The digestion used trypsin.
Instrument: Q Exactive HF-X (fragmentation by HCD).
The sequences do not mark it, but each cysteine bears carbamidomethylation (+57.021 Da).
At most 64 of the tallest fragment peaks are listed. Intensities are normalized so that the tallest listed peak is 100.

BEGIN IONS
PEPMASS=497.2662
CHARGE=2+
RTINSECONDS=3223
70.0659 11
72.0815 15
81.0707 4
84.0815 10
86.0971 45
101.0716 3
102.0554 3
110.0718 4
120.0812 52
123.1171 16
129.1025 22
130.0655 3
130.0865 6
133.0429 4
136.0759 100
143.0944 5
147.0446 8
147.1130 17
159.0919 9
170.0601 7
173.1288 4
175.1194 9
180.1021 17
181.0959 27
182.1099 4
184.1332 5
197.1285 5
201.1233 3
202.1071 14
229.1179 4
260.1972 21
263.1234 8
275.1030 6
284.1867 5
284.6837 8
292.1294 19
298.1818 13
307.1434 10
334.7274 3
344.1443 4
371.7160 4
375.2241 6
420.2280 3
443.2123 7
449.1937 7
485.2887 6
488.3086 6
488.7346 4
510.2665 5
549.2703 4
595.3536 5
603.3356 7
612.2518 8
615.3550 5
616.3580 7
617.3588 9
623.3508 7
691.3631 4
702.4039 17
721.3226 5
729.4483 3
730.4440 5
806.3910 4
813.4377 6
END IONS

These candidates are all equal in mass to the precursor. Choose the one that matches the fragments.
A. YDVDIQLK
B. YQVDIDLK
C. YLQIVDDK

Answer: B (YQVDIDLK). Counting the matched b and y ions gives 3 for A, 7 for B and 2 for C.

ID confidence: near certain, 99%
Explained peaks: y1 147.1130, y2 260.1972, y3 375.2241, y4 488.3086, y5 603.3356, y6 702.4039, b2 292.1294, y1-18 129.1025, y1-17 130.0865, y7-17 813.4377, b2-17 275.1030, internal-DID 344.1443, internal-VDID 443.2123, Imm-V 72.0815, Imm-K-17 84.0815, Imm-L/I 86.0971, Imm-Q 101.0716, Imm-Y 136.0759